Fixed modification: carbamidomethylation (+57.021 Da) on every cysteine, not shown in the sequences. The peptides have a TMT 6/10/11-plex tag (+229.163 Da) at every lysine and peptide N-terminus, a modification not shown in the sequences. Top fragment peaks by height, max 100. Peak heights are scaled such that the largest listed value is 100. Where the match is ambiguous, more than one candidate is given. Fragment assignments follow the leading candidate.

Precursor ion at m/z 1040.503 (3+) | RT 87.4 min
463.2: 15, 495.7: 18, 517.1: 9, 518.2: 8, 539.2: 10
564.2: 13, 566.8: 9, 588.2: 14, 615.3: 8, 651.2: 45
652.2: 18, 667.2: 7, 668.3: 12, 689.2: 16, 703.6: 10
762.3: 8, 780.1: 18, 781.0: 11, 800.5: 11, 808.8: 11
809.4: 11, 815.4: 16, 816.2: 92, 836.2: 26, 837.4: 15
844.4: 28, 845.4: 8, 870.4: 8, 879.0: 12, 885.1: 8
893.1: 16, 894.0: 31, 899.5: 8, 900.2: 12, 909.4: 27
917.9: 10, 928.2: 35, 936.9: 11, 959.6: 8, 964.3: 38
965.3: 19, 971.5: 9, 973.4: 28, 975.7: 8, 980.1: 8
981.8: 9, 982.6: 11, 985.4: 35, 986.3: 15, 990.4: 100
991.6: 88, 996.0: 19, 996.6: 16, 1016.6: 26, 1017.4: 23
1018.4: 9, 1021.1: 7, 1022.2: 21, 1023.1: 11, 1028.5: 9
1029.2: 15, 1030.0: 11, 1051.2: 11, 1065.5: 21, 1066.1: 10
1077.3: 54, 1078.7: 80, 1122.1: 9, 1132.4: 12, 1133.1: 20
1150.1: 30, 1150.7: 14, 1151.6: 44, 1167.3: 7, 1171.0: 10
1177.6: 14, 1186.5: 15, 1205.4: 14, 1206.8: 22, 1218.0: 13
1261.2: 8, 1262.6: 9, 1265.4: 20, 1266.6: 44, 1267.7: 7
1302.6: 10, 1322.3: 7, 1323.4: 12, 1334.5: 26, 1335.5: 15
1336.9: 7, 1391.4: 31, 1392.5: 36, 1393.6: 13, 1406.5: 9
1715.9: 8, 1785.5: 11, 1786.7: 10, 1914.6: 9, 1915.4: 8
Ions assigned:
* 463.2 = y2 +SK
* 564.2 = y3 +T
* 651.2 = y4 +S
* 780.1 = y5 +E
* 990.4 = y7 +PL
* 495.7 = y7++
* 1077.3 = y8 +S
* 539.2 = y8++
* 1205.4 = y9 +Q
* 1334.5 = y10 +E
* 816.2 = y13++ +PQA
* 899.5 = y14++ +S[Phospho]
* 928.2 = y15++ +G
* 985.4 = y16++ +D
* 1078.7 = y18++ +SV
* 1266.6 = y21++ +TFQ
* 517.1 = b3 +DTA
* 588.2 = b4 +A
* 689.2 = b5 +T
* 836.2 = b6 +F
* 964.3 = b7 +Q
* 1051.2 = b8 +S
* 1265.4 = b10 +VD
* 1322.3 = b11 +G
* 1785.5 = b15
* 1914.6 = b16 +E
* 1022.2 = b17++ +Q
* 1065.5 = b18++ +S
* 762.3 = y5-H2O
* 879.0 = y15-H3PO4++
* 1167.3 = y20-H3PO4++
* 1132.4 = b9-H2O
* 1391.4 = b12-H3PO4
* 808.8 = b14-H3PO4++
* 844.4 = b15-H3PO4++
* 1016.6 = b18-H3PO4++
* 1323.4 = b24-H3PO4++
* 893.1 = b15++ or y6
* 973.4 = y7-NH3 or b17-H3PO4++
* 652.2 = y4 isotope
* 781.0 = y5 isotope
* 837.4 = b6 isotope
* 965.3 = b7 isotope
* 1335.5 = y10 isotope
* 1786.7 = b15 isotope
* 1915.4 = b16 isotope
Best hit: DTAATFQSVDGS[Phospho]PQAEQSPLESTSK [99%]
Elemental formula: C123[13C]8H210N31[15N]2O52P; Bond coverage: 18 of 24; Protein's organism: Mus musculus

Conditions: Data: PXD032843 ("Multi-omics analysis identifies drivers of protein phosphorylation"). Biological source: Mus musculus. Urea lysis, reduction/alkylation, Lys-C/trypsin digestion, TMT16plex (heart, kidney) or TMT11plex (liver) labelling with pooled reference channel, Fe-NTA phosphopeptide enrichment; nanoLC on Orbitrap Eclipse/Lumos, SPS-MS3, FAIMS. The sample: strain: Collaborative Cross strains (mixed in multiplex); material: liver; treatment: fasted 6 hours; extract: Fe-NTA phosphopeptide enrichment; multiplexed samples: male and female mice of 58 Collaborative Cross strains plus pooled reference. Peptides were produced with trypsin as the protease. The spectra were recorded with CID fragmentation. The fragment scans are low resolution (about ±0.5 m/z).